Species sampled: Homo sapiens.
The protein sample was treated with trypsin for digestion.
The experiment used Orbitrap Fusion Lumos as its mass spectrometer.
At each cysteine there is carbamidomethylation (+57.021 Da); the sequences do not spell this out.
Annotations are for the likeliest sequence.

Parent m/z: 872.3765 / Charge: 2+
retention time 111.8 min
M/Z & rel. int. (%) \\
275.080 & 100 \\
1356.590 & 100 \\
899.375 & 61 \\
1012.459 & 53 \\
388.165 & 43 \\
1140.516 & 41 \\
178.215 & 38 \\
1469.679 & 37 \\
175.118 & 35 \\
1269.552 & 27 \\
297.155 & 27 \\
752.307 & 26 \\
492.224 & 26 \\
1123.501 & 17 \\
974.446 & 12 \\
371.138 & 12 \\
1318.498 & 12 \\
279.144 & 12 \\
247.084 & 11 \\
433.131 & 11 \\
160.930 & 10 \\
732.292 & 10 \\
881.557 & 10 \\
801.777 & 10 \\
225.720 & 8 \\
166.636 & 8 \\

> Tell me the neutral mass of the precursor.
1742.738 Da; that is (m/z − 1.00728) times 2.

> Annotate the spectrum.
* 175.118 = y_1
* 492.224 = y_4
* 752.307 = y_6
* 899.375 = y_7
* 1012.459 = y_8
* 1140.516 = y_9
* 1269.552 = y_10
* 1356.590 = y_11
* 1469.679 = y_12
* 275.080 = b_2
* 388.165 = b_3
* 732.292 = b_6
* 1123.501 = b_9
* 371.138 = b_3-NH3
* 974.446 = b_8-H2O
* 247.084 = a_2

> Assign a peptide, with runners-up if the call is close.
1. NCISEQLFMEMADR (99%)